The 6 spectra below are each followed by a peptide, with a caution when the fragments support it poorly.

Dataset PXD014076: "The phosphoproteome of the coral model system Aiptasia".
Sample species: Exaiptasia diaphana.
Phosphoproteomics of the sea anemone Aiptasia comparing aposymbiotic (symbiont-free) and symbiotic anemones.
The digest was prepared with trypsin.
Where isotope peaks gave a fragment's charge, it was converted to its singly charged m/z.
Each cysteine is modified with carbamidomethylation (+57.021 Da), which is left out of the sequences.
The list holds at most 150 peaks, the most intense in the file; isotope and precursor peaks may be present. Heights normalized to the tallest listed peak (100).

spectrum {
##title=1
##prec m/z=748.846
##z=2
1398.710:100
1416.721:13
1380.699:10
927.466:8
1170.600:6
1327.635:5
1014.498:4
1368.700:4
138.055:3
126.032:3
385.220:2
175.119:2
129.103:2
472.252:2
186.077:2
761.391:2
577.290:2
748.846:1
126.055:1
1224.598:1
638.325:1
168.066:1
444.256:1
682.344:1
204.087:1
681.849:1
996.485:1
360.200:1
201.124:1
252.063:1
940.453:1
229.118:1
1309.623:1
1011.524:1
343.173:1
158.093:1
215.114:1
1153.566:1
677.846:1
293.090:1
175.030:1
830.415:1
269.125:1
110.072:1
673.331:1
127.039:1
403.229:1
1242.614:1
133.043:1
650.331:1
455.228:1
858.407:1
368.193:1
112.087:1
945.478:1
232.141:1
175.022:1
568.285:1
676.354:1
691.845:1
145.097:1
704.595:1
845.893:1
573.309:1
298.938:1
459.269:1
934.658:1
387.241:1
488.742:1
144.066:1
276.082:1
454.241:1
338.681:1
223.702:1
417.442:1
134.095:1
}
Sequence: VERSPS(+79.97)STNVGAGR
ID confidence: likely, 80%
Runners-up: VERS(+79.97)PSSTNVGAGR (long shot, 10%)
Labelled peaks, assuming the first: 112.087 immonium R-17, 158.093 y1-17, 175.119 y1, 201.124 a2, 215.114 y2-17, 229.118 b2, 232.141 y2, 343.173 y4-17, 360.200 y4, 368.193 b3-17, 385.220 b3, 444.256 a4, 454.241 b4-18, 455.228 b4-17, 459.269 y5, 472.252 b4, 573.309 y6, 638.325 b6-98, 650.331 y13-98^2+, 748.846 precursor^2+, 761.391 y8, 830.415 y9-98, 927.466 y10-98, 940.453 b9-98, 1014.498 y11-98, 1170.600 y12-98, 1224.598 b13-98

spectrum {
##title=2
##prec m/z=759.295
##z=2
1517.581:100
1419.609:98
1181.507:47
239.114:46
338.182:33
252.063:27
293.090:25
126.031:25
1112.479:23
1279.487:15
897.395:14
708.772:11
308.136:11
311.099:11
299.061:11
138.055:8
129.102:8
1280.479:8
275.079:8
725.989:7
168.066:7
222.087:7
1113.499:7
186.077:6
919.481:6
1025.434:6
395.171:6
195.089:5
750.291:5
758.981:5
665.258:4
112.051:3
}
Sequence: THS(+79.97)SQAMNQDYR
ID confidence: very likely, 95%
Labelled peaks: 239.114 b2, 308.136 b3-98, 338.182 y2, 395.171 b4-98, 708.772 y11^2+, 750.291 precursor-18^2+, 897.395 y7, 1112.479 y9, 1181.507 y10-98, 1279.487 y10, 1517.581 precursor

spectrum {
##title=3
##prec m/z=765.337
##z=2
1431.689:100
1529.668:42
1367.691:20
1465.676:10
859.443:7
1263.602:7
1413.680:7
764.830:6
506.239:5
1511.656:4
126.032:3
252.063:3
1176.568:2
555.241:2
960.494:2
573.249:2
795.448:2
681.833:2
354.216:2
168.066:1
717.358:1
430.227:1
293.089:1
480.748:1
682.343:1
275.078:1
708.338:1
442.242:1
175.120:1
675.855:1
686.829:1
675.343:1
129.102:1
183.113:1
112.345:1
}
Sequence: S(+79.97)VSSETPQKPSM(+15.99)R
ID confidence: very likely, 90%
Labelled peaks: 175.120 y1, 430.227 y7^2+, 442.242 y4-64, 480.748 y8^2+, 506.239 y4, 573.249 b6-98, 681.833 y12^2+, 795.448 y7-64, 859.443 y7, 960.494 y8, 1176.568 y10, 1263.602 y11, 1529.668 precursor

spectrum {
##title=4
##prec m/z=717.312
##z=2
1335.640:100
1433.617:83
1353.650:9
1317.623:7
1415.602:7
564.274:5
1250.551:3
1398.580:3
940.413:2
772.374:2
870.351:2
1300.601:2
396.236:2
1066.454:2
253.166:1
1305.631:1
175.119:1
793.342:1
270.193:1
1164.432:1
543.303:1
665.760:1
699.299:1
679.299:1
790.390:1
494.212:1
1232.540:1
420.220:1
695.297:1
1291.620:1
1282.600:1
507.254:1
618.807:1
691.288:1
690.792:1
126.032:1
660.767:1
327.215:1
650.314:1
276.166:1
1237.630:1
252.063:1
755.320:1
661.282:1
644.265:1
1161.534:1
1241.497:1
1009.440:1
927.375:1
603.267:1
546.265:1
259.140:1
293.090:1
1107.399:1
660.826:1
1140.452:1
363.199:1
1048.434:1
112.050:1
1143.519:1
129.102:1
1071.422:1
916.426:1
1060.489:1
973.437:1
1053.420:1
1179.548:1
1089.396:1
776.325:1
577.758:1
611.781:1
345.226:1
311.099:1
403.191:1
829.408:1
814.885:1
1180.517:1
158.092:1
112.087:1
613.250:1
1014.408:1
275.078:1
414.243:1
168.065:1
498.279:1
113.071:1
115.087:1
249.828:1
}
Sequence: LRGS(+79.97)FNDGSGSTR
ID confidence: very likely, 90%
Labelled peaks: 112.087 immonium R-17, 158.092 y1-17, 175.119 y1, 253.166 b2-17, 259.140 y2-17, 270.193 b2, 276.166 y2, 327.215 b3, 363.199 y3, 396.236 b4-98, 403.191 y4-17, 420.220 y4, 494.212 b4, 507.254 y5, 543.303 b5-98, 546.265 y6-18, 564.274 y6, 611.781 y12-98^2+, 660.767 y12^2+, 661.282 y7-18, 679.299 y7, 755.320 b6, 772.374 b7-98, 776.325 y8-17, 793.342 y8, 829.408 b8-98, 870.351 b7, 916.426 b9-98, 927.375 b8, 940.413 y9, 973.437 b10-98, 1009.440 y10-98, 1014.408 b9, 1053.420 b10-18, 1060.489 b11-98, 1066.454 y11-98, 1071.422 b10, 1089.396 y10-18, 1107.399 y10, 1140.452 b11-18, 1161.534 b12-98, 1164.432 y11, 1241.497 b12-18, 1433.617 precursor

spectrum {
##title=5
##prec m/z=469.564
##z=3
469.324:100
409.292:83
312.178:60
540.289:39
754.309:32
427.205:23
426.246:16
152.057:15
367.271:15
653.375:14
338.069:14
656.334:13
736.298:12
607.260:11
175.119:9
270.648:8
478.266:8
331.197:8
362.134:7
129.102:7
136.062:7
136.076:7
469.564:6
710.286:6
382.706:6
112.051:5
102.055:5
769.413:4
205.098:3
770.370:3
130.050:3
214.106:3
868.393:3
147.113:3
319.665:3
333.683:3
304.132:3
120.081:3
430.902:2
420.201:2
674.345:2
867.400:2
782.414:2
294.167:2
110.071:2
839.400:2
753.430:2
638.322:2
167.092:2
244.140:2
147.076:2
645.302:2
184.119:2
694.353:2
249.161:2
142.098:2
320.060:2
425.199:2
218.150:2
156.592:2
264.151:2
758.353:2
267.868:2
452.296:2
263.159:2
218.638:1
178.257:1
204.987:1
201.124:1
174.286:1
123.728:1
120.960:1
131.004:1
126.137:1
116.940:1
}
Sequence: SRS(+79.97)LTEILDHR
ID confidence: very likely, 95%
Labelled peaks: 102.055 immonium E, 110.071 immonium H, 156.592 y2^2+, 175.119 y1, 214.106 y3^2+, 244.140 b2, 264.151 b5-98^2+, 270.648 y4^2+, 294.167 y2-18, 304.132 b5-18^2+, 312.178 y2, 382.706 y6-18^2+, 425.199 b7-18^2+, 426.246 b4-98, 427.205 y3, 469.564 precursor^3+, 540.289 y4, 607.260 b5-18, 653.375 y5, 656.334 b6-98, 736.298 b6-18, 754.309 b6, 769.413 b7-98, 782.414 y6, 839.400 a7, 867.400 b7

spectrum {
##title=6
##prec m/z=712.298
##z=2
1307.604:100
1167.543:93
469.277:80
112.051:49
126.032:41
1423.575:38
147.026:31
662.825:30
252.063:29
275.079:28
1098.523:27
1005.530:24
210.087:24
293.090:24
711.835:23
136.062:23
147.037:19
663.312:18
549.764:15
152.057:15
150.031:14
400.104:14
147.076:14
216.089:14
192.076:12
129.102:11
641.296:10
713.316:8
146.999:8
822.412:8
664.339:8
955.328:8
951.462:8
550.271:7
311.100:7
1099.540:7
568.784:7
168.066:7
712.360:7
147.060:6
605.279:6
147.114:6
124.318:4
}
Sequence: GTS(+79.97)FEDTHPPKQ
ID confidence: likely, 80%
Runners-up: GT(+79.97)SFEDTHPPKQ (long shot, 15%)
Labelled peaks, assuming the first: 147.076 y1, 469.277 y4, 549.764 y9^2+, 663.312 precursor-98^2+, 822.412 y7, 951.462 y8, 955.328 b8, 1098.523 y9, 1167.543 y10-98